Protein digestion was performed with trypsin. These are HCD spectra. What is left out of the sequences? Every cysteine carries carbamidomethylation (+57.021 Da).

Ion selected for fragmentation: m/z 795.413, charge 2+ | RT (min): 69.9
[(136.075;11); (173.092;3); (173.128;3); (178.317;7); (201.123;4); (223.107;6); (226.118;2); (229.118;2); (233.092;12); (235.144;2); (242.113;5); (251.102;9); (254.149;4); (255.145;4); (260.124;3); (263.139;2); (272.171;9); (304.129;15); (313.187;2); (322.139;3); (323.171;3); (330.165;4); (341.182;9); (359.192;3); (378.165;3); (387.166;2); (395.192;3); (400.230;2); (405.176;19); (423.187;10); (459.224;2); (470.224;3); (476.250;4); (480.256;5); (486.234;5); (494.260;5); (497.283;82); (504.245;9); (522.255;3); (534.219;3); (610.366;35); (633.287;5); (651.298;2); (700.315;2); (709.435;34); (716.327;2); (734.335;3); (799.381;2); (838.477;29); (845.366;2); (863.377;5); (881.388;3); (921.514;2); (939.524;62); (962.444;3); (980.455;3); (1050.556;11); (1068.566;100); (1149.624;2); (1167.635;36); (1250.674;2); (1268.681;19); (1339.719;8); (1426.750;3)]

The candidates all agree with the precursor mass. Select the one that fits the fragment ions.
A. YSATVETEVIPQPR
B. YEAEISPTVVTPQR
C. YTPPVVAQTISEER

Answer: A
The matched b and y ions number 19 for A, 2 for B and 2 for C.

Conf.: almost certain
Fragment ions:
- y2, 272.171
- y3, 400.230
- y4, 497.283
- y5, 610.366
- y6, 709.435
- y7, 838.477
- y8, 939.524
- y9, 1068.566
- y10, 1167.635
- y11, 1268.681
- y12, 1339.719
- y13, 1426.750
- b2, 251.102
- b3, 322.139
- b4, 423.187
- b5, 522.255
- b6, 651.298
- b8, 881.388
- b9, 980.455
- y2-NH3, 255.145
- y4-NH3, 480.256
- y8-H2O, 921.514
- y9-H2O, 1050.556
- y10-H2O, 1149.624
- y11-H2O, 1250.674
- b2-H2O, 233.092
- b3-H2O, 304.129
- b4-H2O, 405.176
- b5-H2O, 504.245
- b6-H2O, 633.287
- b7-H2O, 734.335
- b8-H2O, 863.377
- b9-H2O, 962.444
- a2, 223.107
- a4, 395.192
- a5, 494.260
- int AT, 173.092
- int TV-CO, 173.128
- int TV, 201.123
- int PQ, 226.118
- int VE, 229.118
- int SAT-H2O, 242.113
- int SAT, 260.124
- int PQP, 323.171
- int TVE, 330.165
- int SATV, 359.192
- imm. Y, 136.075